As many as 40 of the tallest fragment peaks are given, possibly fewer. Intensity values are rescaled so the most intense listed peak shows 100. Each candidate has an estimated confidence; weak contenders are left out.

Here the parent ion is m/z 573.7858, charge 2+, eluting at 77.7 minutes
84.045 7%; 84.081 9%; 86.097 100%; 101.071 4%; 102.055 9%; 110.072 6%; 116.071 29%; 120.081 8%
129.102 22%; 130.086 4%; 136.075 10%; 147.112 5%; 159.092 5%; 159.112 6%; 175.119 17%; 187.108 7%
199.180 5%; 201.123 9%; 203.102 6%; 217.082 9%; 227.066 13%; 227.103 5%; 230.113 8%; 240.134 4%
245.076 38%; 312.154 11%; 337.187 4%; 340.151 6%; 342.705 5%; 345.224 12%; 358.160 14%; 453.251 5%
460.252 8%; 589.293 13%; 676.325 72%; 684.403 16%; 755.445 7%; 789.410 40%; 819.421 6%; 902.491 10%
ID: EDILSEDVAR
Match probability: 99%
Calculated mass: 1145.5564 Da
Share of listed intensity explained: 66%
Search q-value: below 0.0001
Order not shown by the fragments: E1-D2, V8-A9
Peak annotations:
84.045 7% immonium E-H2O; 84.081 9% ?; 86.097 100% immonium L/I; 101.071 4% ?; 102.055 9% a1; 110.072 6% ?; 116.071 29% ?; 120.081 8% ?
129.102 22% ?; 130.086 4% ?; 136.075 10% ?; 147.112 5% ?; 159.092 5% ?; 159.112 6% ?; 175.119 17% y1; 187.108 7% ?
199.180 5% ?; 201.123 9% int. LS; 203.102 6% ?; 217.082 9% a2; 227.066 13% b2-H2O; 227.103 5% ?; 230.113 8% ?; 240.134 4% ?
245.076 38% b2; 312.154 11% ?; 337.187 4% ?; 340.151 6% b3-H2O; 342.705 5% ?; 345.224 12% y3; 358.160 14% b3; 453.251 5% ?
460.252 8% y4; 589.293 13% y5; 676.325 72% y6; 684.403 16% ?; 755.445 7% ?; 789.410 40% y7; 819.421 6% ?; 902.491 10% y8

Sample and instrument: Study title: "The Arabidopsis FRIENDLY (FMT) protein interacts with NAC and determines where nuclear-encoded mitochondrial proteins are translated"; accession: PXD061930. The sample derives from Arabidopsis thaliana. Seedlings grown 8 days in liquid medium, labelled 6 h with 100 µM biotin (optionally 1 h cycloheximide pre-treatment); streptavidin purification of biotinylated proteins, on-bead trypsin digestion; EASY-nLC 1000 with Q Exactive Plus. Sample conditions: material: seedlings; time: 8 days growth, 6 h biotin labelling; medium: liquid medium; extract: streptavidin-purified biotinylated proteins, on-bead trypsin digest. The digest was prepared with trypsin. Recorded on Q Exactive Plus.